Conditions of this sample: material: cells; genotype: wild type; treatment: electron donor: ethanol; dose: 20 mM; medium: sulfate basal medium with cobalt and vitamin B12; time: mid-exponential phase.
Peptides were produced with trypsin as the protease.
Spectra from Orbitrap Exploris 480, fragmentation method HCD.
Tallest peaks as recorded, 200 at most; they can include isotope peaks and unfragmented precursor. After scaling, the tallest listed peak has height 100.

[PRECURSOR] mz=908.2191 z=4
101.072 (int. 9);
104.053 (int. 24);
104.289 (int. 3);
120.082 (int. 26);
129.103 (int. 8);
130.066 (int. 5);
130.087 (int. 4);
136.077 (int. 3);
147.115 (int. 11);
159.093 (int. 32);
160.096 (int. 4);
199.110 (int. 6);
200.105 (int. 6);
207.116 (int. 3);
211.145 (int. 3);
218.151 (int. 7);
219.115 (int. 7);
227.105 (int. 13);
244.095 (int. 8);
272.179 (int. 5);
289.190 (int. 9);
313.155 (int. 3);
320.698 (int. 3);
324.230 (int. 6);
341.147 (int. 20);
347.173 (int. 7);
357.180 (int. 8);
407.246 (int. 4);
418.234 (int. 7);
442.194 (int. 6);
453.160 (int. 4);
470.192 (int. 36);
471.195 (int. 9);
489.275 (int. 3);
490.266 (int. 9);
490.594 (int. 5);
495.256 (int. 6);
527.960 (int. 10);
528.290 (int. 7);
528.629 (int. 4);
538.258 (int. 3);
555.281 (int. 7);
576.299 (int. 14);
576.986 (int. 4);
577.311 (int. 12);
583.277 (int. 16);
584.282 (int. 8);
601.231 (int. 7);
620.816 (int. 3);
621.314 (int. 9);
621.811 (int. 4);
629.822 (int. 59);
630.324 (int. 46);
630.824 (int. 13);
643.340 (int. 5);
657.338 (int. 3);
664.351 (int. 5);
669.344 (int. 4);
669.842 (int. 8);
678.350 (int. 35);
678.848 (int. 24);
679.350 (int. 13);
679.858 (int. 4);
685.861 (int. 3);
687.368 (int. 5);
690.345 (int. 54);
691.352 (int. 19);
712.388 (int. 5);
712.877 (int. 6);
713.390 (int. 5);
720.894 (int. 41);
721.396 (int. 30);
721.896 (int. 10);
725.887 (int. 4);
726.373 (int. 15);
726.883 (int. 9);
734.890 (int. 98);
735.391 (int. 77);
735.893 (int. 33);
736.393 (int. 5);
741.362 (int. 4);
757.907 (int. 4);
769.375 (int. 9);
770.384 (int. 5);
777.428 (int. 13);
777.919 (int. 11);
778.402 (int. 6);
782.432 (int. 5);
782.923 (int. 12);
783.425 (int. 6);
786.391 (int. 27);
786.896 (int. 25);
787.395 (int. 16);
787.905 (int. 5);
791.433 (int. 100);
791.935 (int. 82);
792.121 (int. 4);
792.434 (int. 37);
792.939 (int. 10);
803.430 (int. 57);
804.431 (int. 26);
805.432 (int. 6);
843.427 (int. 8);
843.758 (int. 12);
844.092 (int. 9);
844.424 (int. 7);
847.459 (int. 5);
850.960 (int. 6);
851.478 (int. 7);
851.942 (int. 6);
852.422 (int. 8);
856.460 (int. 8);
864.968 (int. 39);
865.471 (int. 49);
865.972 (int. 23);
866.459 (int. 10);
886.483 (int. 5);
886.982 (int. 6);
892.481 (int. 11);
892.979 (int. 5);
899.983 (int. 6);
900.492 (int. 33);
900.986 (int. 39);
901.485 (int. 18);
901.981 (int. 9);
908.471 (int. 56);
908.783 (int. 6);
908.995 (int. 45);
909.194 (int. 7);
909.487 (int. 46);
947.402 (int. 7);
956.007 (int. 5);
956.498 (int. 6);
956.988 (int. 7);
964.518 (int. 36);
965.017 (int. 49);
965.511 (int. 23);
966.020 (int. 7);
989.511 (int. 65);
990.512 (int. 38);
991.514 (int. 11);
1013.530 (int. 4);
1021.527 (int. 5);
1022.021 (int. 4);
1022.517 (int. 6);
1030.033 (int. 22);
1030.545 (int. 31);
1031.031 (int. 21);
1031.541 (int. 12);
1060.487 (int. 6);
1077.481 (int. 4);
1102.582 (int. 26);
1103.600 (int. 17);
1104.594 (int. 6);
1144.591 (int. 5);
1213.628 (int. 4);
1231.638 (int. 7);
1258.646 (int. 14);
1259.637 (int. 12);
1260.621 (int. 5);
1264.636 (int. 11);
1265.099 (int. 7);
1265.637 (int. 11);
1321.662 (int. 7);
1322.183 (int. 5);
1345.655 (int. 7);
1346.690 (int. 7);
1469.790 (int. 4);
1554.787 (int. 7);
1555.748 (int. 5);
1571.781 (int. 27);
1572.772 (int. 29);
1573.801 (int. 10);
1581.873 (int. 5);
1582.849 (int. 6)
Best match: VGLHTQGHTVNNPLLFAQMPENELWINSAEAAK 0.99
Elemental formula: C161H249N45O49S; Calculated monoisotopic mass: 3628.8097 Da; Mass error: +10.4 ppm; Bonds covered: 23 of 32; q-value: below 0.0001; Protein match: Thiosulfate reductase (C3Y92_16355, A0A4P6HN92); Protein positions: 577-609; Measured neutral mass: 3628.847 Da; Residues whose order the peaks leave open: V1-H4, T5-V10, P20-E21
Labelled peaks: immonium Q = 101.072; immonium M = 104.053; immonium F = 120.082; a2 = 129.103; y1-NH3 = 130.087; y1 = 147.115; immonium W = 159.093; immonium W isotope = 160.096; internal PE-CO = 199.110; internal AQ = 200.105; internal PL = 211.145; y2 = 218.151; internal FA = 219.115; internal PE = 227.105; internal EN = 244.095; y3 = 289.190; internal PLL = 324.230; internal PEN = 341.147; internal FAQ = 347.173; internal NEL = 357.180; b4 = 407.246; y4 = 418.234; internal PENE = 470.192; internal PENE isotope = 471.195; y5 = 489.275; b14^3 = 490.266; y9^2 = 495.256; b15^3 = 527.960; b15^3 isotope = 528.290; b15^3 2nd isotope = 528.629; y6 = 576.299; b16^3 = 576.986; internal PENEL = 583.277; internal PENEL isotope = 584.282; b12-H2O^2 = 620.816; b12-NH3^2 = 621.314; b12-NH3^2 isotope = 621.811; b12^2 = 629.822; b12^2 isotope = 630.324; b12^2 2nd isotope = 630.824; b18^3 = 643.340; y12-H2O^2 = 664.351; b13-H2O^2 = 669.344; b13-NH3^2 = 669.842; b13^2 = 678.350; b13^2 isotope = 678.848; b13^2 2nd isotope = 679.350; b13^2 3rd isotope = 679.858; y7 = 690.345; y7 isotope = 691.352; b14-H2O^2 = 725.887; b14-NH3^2 = 726.373; b14^2 = 734.890; b14^2 isotope = 735.391; b14^2 2nd isotope = 735.893; b14^2 3rd isotope = 736.393; b15-H2O^2 = 782.432; b15-NH3^2 = 782.923; b15-NH3^2 isotope = 783.425; y14^2 = 786.391; y14^2 isotope = 786.896; y14^2 2nd isotope = 787.395; b15^2 = 791.433; b15^2 isotope = 791.935; b15^2 2nd isotope = 792.434; b15^2 3rd isotope = 792.939; y8 = 803.430; y8 isotope = 804.431; y8 2nd isotope = 805.432; b23^3 = 843.427; b23^3 isotope = 843.758; b23^3 2nd isotope = 844.092; b23^3 3rd isotope = 844.424; b16-NH3^2 = 856.460; b16^2 = 864.968; b16^2 isotope = 865.471; b16^2 2nd isotope = 865.972; b17^2 = 900.492; b17^2 isotope = 900.986; b17^2 2nd isotope = 901.485; b17^2 3rd isotope = 901.981; b18-NH3^2 = 956.007; b18^2 = 964.518; b18^2 isotope = 965.017; b18^2 2nd isotope = 965.511; b18^2 3rd isotope = 966.020; y9 = 989.511; y9 isotope = 990.512; y9 2nd isotope = 991.514; b10-NH3 = 1013.530; b19-NH3^2 = 1021.527; b19-NH3^2 isotope = 1022.021; b19-NH3^2 2nd isotope = 1022.517; b19^2 = 1030.033; b10 = 1030.545; b10 isotope = 1031.541; y10 = 1102.582; b11 = 1144.591; y11-H2O = 1213.628; y11 = 1231.638; b12 = 1258.646; b23^2 = 1264.636; y12 = 1345.655; y14 = 1571.781; y14 isotope = 1572.772; b15 = 1581.873